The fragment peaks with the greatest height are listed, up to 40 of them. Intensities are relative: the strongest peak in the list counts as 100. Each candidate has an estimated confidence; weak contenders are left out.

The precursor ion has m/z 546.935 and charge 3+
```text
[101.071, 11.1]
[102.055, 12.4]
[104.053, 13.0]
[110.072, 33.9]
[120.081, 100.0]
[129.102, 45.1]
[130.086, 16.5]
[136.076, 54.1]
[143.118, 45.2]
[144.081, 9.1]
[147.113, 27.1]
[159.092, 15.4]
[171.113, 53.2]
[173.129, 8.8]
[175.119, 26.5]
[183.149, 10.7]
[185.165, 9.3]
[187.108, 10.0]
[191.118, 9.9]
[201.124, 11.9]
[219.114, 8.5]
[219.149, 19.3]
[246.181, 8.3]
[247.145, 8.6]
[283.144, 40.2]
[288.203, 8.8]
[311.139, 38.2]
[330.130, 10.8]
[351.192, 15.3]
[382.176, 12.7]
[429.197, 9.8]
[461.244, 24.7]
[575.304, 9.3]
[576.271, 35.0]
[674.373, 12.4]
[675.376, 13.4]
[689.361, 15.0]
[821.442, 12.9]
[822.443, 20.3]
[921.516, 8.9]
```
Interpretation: FNAGTTGMGLIDASQR
Confidence: probable
Next best: none found
Modifications: none | Formula: C68H111N21O24S | Calculated mass: 1637.7832 Da | Explained intensity: 26% | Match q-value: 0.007 | Protein match: Putative cryptochrome DASH, mitochondrial (cry, Q7SI68) | Location: 418-433 | Neutral mass: 1637.783 Da | Order not shown by the fragments: F1-L10, A13-Q15
Ions assigned: 101.071 imm(Q); 104.053 imm(M); 120.081 imm(F); 175.119 y1; 461.244 y4; 576.271 y5; 689.361 y6

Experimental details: The sample originates from Neurospora crassa. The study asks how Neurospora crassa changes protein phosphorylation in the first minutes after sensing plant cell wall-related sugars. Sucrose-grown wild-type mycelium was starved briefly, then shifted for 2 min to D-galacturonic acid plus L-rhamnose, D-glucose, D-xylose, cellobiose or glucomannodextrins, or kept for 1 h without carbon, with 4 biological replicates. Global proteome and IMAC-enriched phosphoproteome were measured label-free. The sample: strain: FGSC 2489; genotype: wild type; medium: Vogel's salts, pre-grown on 2% sucrose; treatment: glucomannodextrins; dose: 2 mM; time: 2 minute. enzyme=trypsin. These spectra were measured on Q Exactive.